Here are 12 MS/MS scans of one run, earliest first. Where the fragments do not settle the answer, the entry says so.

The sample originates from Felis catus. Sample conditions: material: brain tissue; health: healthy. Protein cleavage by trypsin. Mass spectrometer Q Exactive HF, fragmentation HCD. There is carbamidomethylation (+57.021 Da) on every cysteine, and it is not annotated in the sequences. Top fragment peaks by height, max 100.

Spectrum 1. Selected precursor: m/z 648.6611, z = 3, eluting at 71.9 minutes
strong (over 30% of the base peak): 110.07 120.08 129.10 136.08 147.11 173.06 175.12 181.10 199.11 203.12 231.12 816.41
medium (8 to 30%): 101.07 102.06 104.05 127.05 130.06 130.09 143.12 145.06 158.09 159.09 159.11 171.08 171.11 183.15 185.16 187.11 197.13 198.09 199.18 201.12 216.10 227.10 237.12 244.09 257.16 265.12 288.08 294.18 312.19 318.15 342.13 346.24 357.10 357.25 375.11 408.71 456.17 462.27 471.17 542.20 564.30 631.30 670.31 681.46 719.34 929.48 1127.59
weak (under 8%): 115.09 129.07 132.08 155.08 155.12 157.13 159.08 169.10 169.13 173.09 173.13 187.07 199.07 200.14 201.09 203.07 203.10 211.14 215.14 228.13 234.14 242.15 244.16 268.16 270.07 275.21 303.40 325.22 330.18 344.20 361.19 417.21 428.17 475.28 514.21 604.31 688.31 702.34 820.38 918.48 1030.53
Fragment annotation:
147.11 → y1
275.21 → y2
346.24 → y3
475.28 → y4
719.34 → y6
816.41 → y7
408.71 → y7²⁺
929.48 → y8
1030.53 → y9
1127.59 → y10
564.30 → y10²⁺
173.06 → b2
288.08 → b3
375.11 → b4
129.10 → y1-H2O
130.09 → y1-NH3
702.34 → y6-NH3
270.07 → b3-H2O
357.10 → b4-H2O
456.17 → b5-H2O
145.06 → a2
294.18 → internal LPT-H2O
312.19 → internal LPT
318.15 → internal SVM
330.18 → internal VMV
342.13 → internal PED
344.20 → internal MVL
417.21 → internal SVMV
471.17 → internal PEDE
542.20 → internal PEDEA
102.06 → imm(E)
104.05 → imm(M)
Putative IDs: {"DGDSVMVLPTIPEDEAKK": "99%"}
Mass error: +2.9 ppm

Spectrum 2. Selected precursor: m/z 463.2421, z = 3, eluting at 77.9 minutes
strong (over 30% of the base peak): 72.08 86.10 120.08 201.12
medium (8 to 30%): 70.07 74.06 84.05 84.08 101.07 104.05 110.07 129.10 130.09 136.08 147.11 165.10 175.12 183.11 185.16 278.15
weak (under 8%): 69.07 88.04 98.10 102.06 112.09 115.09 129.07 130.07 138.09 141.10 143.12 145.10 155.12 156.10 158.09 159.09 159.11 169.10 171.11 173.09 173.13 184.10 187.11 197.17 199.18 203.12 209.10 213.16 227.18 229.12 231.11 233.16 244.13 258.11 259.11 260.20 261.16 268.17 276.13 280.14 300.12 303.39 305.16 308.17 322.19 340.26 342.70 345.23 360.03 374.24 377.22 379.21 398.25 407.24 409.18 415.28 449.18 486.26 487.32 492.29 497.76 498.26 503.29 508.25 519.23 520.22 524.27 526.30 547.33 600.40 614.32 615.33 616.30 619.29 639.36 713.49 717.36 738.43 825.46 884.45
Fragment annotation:
147.11 → y1
74.06 → y1²⁺
278.15 → y2
377.22 → y3
547.33 → y5
342.70 → y6²⁺
229.12 → b2
129.10 → y1-H2O
130.09 → y1-NH3
497.76 → y9-H2O²⁺
498.26 → y9-NH3²⁺
88.04 → a1
201.12 → a2
143.12 → internal AV-CO
171.11 → internal AV
209.10 → internal AH
233.16 → internal LF-CO
258.11 → internal QE
261.16 → internal LF
276.13 → internal FQ
280.14 → internal AHA
308.17 → internal HAV
379.21 → internal AHAV
407.24 → internal HAVV
409.18 → internal EAHA
72.08 → imm(V)
84.05 → imm(E-H2O)
84.08 → imm(K-NH3)
86.10 → imm(L/I)
101.07 → imm(Q)
102.06 → imm(E)
104.05 → imm(M)
110.07 → imm(H)
120.08 → imm(F)
Putative IDs: {"DLFQEAHAVVMK": "95%"}
Mass error: +5.7 ppm

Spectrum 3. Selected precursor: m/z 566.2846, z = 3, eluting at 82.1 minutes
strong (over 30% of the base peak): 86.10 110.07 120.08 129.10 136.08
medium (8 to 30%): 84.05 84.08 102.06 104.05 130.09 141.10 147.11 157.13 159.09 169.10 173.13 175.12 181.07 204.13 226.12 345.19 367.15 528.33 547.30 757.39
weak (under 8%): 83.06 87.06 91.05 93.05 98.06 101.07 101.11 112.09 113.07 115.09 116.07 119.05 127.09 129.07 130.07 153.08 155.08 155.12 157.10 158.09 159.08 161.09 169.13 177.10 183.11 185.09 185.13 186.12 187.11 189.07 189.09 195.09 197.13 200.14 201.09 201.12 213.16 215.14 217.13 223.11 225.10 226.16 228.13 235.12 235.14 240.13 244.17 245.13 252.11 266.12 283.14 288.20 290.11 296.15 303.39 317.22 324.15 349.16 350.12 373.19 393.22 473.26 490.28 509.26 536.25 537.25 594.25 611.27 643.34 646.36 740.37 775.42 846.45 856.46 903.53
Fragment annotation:
175.12 → y1
393.22 → y3
490.28 → y4
547.30 → y5
646.36 → y6
775.42 → y7
846.45 → y8
189.09 → b2
158.09 → y1-NH3
473.26 → y4-NH3
757.39 → y7-H2O
161.09 → a2
226.12 → internal GPA
373.19 → internal GPAF
84.05 → imm(E-H2O)
86.10 → imm(L/I)
102.06 → imm(E)
104.05 → imm(M)
112.09 → imm(R-NH3)
120.08 → imm(F)
Putative IDs: {"STTTTDMIAEVGPAFR": "99%"}
Mass error: +10.7 ppm

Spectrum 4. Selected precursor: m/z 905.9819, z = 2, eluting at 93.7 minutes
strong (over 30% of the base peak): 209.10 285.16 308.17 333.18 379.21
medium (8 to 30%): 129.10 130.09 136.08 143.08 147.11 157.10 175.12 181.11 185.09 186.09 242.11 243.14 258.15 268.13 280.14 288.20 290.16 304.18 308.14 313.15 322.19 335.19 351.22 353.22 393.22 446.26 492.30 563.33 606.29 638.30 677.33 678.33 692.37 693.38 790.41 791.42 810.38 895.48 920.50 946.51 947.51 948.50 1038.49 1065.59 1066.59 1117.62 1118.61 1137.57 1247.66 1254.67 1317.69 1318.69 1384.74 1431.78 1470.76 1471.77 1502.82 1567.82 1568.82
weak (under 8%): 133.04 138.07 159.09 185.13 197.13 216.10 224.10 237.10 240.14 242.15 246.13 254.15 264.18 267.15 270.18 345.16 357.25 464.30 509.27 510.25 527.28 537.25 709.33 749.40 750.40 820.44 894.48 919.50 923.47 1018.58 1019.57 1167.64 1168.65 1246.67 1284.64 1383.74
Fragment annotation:
147.11 → y1
335.19 → y3
537.25 → y5
638.30 → y6
709.33 → y7
810.38 → y8
923.47 → y9
1038.49 → y10
1137.57 → y11
1284.64 → y12
186.09 → b2
285.16 → b3
527.28 → b5
129.10 → y1-H2O
130.09 → y1-NH3
267.15 → b3-H2O
268.13 → b3-NH3
509.27 → b5-H2O
510.25 → b5-NH3
Putative IDs: {"QGVLEFVDITATSDTSK": "90%"}
Mass error: +27.4 ppm
Likely interfering peptide: VAHALAEGLGVIACIGEK (2+), giving b3 308.17, y3 333.18, b4 379.21, y4 446.26, b5 492.30, b6 563.33, y5 606.29, y6 677.33, b7 692.37, b8 749.40, y7 790.41, b10 919.50, y9 946.51

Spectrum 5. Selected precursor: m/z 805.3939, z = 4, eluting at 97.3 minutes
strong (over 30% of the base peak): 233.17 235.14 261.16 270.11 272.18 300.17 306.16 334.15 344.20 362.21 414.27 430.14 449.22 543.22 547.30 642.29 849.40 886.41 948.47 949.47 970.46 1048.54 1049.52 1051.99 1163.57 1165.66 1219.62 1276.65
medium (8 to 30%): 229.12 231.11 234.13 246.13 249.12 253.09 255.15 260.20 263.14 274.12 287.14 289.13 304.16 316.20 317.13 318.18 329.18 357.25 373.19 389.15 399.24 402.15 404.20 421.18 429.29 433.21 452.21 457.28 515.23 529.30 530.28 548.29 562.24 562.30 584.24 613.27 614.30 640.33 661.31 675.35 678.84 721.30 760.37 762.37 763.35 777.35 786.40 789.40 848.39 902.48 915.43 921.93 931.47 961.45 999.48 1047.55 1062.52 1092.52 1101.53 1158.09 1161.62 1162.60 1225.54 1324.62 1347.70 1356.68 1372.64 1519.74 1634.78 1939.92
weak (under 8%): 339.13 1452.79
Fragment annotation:
304.16 → y2
433.21 → y3
661.31 → y5
762.37 → y6
849.40 → y7
948.47 → y8
1049.52 → y9
1162.60 → y10
1219.62 → y11
1356.68 → y12
678.84 → y12²⁺
1519.74 → y13
760.37 → y13²⁺
1634.78 → y14
886.41 → y15²⁺
921.93 → y16²⁺
1939.92 → y17
970.46 → y17²⁺
1051.99 → y18²⁺
1101.53 → y19²⁺
1372.64 → y24²⁺
915.43 → y24³⁺
261.16 → b2
362.21 → b3
287.14 → y2-NH3
961.45 → y17-H2O²⁺
1092.52 → y19-H2O²⁺
344.20 → b3-H2O
457.28 → b4-H2O
233.17 → a2
229.12 → internal VE
231.11 → internal FT-H2O
235.14 → internal VY-CO
246.13 → internal CL-CO
249.12 → internal FT
253.09 → internal HD
263.14 → internal VY
270.11 → internal PGD
274.12 → internal CL
373.19 → internal CLV
389.15 → internal DCL
430.14 → internal PGDC
543.22 → internal PGDCL
584.24 → internal PAHDY
642.29 → internal PGDCLV
721.30 → internal PAHDYH
Putative IDs: {"IFTLPGDCLVYPAHDYHGLTVSTVEEER": "99%"}
Mass error: +2.3 ppm

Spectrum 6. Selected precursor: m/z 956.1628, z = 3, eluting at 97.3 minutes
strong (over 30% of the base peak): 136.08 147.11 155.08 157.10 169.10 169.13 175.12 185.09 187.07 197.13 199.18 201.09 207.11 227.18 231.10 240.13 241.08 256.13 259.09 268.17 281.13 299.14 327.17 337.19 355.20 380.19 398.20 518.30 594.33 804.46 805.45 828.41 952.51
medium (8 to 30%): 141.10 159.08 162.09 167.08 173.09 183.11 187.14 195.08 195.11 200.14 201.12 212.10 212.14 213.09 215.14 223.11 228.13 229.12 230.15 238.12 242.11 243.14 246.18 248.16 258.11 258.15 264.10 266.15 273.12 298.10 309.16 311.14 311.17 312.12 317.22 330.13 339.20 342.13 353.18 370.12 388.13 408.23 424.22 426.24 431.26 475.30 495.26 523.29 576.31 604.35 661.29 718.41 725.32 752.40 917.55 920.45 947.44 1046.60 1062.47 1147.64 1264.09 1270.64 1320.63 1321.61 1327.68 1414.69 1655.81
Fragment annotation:
175.12 → y1
475.30 → y4
604.35 → y5
804.46 → y7
917.55 → y8
1046.60 → y9
1147.64 → y10
1264.09 → y21²⁺
1320.63 → y22²⁺
227.18 → b2
199.18 → a2
136.08 → imm(Y)
Putative IDs: {"LILNYSPRDEEEEMTEISLEATKR": "90%"}
Mass error: +20.9 ppm

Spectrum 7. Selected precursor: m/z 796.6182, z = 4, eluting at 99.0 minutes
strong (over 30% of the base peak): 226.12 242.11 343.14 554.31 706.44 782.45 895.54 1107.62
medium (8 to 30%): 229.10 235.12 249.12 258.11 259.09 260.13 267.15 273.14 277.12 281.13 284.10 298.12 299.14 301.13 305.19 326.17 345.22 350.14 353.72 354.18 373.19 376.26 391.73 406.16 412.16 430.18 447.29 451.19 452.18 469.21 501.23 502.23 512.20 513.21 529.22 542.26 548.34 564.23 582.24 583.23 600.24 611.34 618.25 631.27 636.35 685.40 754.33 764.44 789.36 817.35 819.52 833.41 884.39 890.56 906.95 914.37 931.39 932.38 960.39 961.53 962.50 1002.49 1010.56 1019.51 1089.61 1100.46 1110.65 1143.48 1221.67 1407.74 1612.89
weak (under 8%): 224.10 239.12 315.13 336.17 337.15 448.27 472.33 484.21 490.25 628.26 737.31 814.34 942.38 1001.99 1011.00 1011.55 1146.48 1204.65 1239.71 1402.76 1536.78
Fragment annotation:
376.26 → y3
447.29 → y4
548.34 → y5
685.40 → y6
782.45 → y7
391.73 → y7²⁺
895.54 → y8
448.27 → y8²⁺
1010.56 → y9
1107.62 → y10
554.31 → y10²⁺
1221.67 → y11
611.34 → y11²⁺
1407.74 → y12
1536.78 → y13
833.41 → y14²⁺
906.95 → y15²⁺
1019.51 → y17²⁺
618.25 → b7
960.39 → b10
1146.48 → b11
764.44 → y7-H2O
1089.61 → y10-H2O
1011.00 → y17-NH3²⁺
258.11 → b3-H2O
315.13 → b4-H2O
469.21 → b6-H2O
600.24 → b7-H2O
942.38 → b10-H2O
224.10 → internal SGP-H2O
242.11 → internal SGP
299.14 → internal SGPG
326.17 → internal PDL
336.17 → internal PHT
343.14 → internal PMN
373.19 → internal PQF
406.16 → internal FEE
412.16 → internal EWN-H2O
430.18 → internal EWN
502.23 → internal PQFE
513.21 → internal WNPD
529.22 → internal PMNW
628.26 → internal PGMPMN
631.27 → internal PQFEE
636.35 → internal PHTATK
754.33 → internal PMNWPQ
817.35 → internal PQFEEW
Putative IDs: {"STSGPGMPMNWPQFEEWNPDLPHTATKK": "99%"}
Mass error: -4.8 ppm

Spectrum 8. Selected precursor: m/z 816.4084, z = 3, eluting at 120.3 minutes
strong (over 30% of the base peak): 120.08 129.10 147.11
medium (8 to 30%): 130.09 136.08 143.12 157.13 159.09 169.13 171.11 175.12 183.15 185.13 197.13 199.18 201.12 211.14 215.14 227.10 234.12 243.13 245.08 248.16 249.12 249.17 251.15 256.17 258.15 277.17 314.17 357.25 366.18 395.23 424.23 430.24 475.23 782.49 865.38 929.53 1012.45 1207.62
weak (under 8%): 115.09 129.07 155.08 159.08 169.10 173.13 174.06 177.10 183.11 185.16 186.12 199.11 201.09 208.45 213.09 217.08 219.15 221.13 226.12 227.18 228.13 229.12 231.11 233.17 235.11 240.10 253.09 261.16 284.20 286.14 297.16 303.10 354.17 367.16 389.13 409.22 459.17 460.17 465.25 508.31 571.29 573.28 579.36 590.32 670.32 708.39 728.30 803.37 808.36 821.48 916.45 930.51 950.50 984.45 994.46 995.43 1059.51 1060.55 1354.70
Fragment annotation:
147.11 → y1
248.16 → y2
395.23 → y3
508.31 → y4
708.39 → y6
821.48 → y7
1207.62 → y10
251.15 → b2
366.18 → b3
465.25 → b4
808.36 → b7
865.38 → b8
1012.45 → b9
129.10 → y1-H2O
130.09 → y1-NH3
995.43 → b9-NH3
314.17 → internal LEA
120.08 → imm(F)
Putative IDs: {"LHDVNNDGFLDEQELEALFTK": "99%"}
Mass error: +15.6 ppm

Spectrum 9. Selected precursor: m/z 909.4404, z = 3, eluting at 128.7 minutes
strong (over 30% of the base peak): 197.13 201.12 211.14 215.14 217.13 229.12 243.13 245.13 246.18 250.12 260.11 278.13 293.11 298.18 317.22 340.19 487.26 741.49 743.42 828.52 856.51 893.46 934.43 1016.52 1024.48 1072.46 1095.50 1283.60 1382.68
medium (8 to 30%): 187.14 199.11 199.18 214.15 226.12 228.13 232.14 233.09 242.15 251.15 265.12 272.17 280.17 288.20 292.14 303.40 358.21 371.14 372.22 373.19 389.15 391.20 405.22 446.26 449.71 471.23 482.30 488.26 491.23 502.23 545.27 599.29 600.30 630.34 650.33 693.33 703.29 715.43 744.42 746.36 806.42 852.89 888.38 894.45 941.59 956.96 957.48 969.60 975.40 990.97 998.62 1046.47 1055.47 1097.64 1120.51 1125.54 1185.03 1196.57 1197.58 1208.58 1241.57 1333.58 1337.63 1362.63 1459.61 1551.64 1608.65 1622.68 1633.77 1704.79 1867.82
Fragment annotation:
246.18 → y2
317.22 → y3
446.26 → y4
600.30 → y10²⁺
693.33 → y12²⁺
1704.79 → y15
852.89 → y15²⁺
1867.82 → y16
934.43 → y16²⁺
990.97 → y17²⁺
1120.51 → y19²⁺
1185.03 → y20²⁺
1241.57 → y21²⁺
245.13 → b2
358.21 → b3
487.26 → b4
746.36 → b6
1046.47 → y18-NH3²⁺
1208.58 → b10-H2O
217.13 → a2
340.19 → internal PLE
371.14 → internal EMQ-H2O
373.19 → internal MQI
389.15 → internal EMQ
502.23 → internal LEMQ
599.29 → internal PLEMQ
Putative IDs: {"FPLEMQIYGFDADRFSSFEEAVK": "99%"}
Mass error: +9.5 ppm

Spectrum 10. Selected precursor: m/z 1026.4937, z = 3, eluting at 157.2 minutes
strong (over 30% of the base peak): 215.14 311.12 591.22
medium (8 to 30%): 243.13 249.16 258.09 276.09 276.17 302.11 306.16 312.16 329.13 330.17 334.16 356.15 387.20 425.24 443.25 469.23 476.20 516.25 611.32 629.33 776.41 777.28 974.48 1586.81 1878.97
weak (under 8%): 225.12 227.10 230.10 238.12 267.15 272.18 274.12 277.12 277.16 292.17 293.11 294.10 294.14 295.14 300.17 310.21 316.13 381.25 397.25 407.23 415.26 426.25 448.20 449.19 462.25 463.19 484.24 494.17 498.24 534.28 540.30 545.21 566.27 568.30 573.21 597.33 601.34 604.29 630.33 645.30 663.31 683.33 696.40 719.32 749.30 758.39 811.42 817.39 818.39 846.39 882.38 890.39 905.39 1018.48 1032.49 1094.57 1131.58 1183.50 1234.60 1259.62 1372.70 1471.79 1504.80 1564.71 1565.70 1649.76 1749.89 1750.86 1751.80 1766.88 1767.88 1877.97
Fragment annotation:
311.12 → y2
243.13 → b2
330.17 → b3
443.25 → b4
629.33 → b5
776.41 → b6
1259.62 → b10
630.33 → b10²⁺
1372.70 → b11
1471.79 → b12
1586.81 → b13
1749.89 → b14
1877.97 → b15
1234.60 → b20²⁺
293.11 → y2-H2O
225.12 → b2-H2O
312.16 → b3-H2O
425.24 → b4-H2O
611.32 → b5-H2O
758.39 → b6-H2O
215.14 → a2
415.26 → a4
329.13 → internal PCA
356.15 → internal PEE
387.20 → internal SLW
462.25 → internal WFK
469.23 → internal PEEL
476.20 → internal PCAF
484.24 → internal KPEE
494.17 → internal CAFD
534.28 → internal SLWF
568.30 → internal PEELV
591.22 → internal PCAFD
683.33 → internal PEELVD
1878.97 → b15 M+1
Putative IDs: {"EISLWFKPEELVDYKPCAFDWIYE": "99%"}
Mass error: +0.8 ppm

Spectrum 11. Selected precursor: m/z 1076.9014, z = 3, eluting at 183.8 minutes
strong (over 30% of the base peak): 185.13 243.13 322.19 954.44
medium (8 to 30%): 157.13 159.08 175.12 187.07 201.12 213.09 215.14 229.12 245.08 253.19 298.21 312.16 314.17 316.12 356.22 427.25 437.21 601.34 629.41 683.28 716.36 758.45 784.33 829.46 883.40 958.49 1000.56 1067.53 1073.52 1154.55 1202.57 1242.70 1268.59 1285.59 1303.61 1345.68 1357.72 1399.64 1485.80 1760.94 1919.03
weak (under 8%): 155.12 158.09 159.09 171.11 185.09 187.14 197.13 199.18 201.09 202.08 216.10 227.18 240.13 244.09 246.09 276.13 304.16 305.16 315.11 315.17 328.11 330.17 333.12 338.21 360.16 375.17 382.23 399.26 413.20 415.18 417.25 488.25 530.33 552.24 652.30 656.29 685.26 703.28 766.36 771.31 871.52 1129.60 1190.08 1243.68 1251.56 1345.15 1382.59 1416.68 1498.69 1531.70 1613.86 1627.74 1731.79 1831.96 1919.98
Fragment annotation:
304.16 → y2
417.25 → y3
530.33 → y4
629.41 → y5
758.45 → y6
871.52 → y7
1000.56 → y8
1129.60 → y9
1242.70 → y10
1357.72 → y11
1485.80 → y12
1613.86 → y13
1760.94 → y14
1831.96 → y15
1919.03 → y16
1345.15 → y23²⁺
185.13 → b2
298.21 → b3
427.25 → b4
1073.52 → y18-NH3²⁺
157.13 → a2
399.26 → a4
312.16 → internal PDV
314.17 → internal ALE
315.17 → internal VTN
338.21 → internal LEL-H2O
356.22 → internal LEL
413.20 → internal PDVT
Putative IDs: {"LALELPDVTNEDSAFQKDLEELEVILRE": "99%"}
Mass error: +11.6 ppm
Likely interfering peptide: KMDLIDLEDETIDAEVMNSLAVTMDDFR (3+), giving y1 175.12, y2 322.19, b3 375.17, y3 437.21, b4 488.25, y4 552.24, b5 601.34, y5 683.28, b6 716.36, y6 784.33, y7 883.40, y8 954.44, b8 958.49, y10 1154.55, b10 1202.57, y11 1268.59, b11 1303.61, y12 1399.64, y14 1627.74, b15 1731.79

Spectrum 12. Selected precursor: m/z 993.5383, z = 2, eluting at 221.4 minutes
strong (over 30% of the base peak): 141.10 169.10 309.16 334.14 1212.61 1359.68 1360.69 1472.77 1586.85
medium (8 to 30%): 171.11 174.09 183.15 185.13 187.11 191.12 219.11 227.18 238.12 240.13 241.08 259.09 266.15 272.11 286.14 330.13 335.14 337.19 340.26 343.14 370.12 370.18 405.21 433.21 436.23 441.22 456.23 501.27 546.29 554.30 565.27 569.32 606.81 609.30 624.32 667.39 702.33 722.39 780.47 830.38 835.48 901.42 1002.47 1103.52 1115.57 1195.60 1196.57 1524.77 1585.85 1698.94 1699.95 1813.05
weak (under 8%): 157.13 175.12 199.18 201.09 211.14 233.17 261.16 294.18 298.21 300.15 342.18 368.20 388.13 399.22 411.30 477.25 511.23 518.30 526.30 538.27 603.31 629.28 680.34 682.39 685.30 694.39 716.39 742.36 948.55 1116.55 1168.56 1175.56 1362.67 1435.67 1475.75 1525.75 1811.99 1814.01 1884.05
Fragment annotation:
175.12 → y1
259.09 → b2
830.38 → b7
901.42 → b8
1002.47 → b9
1103.52 → b10
1585.85 → b14
1698.94 → b15
1811.99 → b16
241.08 → b2-H2O
1586.85 → b14 M+1
1699.95 → b15 M+1
Putative IDs: {"EELTDELATTILQKIIR": "50%"}